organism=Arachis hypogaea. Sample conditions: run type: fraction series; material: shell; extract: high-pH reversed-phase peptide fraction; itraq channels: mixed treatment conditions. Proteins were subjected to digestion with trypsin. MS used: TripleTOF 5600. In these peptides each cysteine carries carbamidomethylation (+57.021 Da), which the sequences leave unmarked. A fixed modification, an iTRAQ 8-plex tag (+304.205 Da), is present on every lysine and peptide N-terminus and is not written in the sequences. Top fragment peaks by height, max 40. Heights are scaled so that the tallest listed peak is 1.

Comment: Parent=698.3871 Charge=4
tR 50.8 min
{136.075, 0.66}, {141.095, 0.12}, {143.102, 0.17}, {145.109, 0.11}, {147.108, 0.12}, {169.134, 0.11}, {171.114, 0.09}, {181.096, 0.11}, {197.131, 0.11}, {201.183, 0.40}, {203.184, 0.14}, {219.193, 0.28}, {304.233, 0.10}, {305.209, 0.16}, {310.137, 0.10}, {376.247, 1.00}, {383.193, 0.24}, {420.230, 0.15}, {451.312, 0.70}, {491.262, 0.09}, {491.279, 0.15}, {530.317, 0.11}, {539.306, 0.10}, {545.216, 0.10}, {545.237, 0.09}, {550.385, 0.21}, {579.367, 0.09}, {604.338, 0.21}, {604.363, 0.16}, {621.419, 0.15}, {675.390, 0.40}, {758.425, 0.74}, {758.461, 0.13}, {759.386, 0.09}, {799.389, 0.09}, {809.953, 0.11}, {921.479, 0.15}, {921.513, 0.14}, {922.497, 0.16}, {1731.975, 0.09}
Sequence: DALAIAAEIGYPVVVRPSYVLGGR, probability 0.60
Explained peaks: 809.953 is y15++, 1731.975 is y16+, 491.279 is b2+, 604.363 is b3+, 675.390 is b4+, 922.497 is y17-NH3++, 136.075 is immonium Y, 305.209 is cleaved tag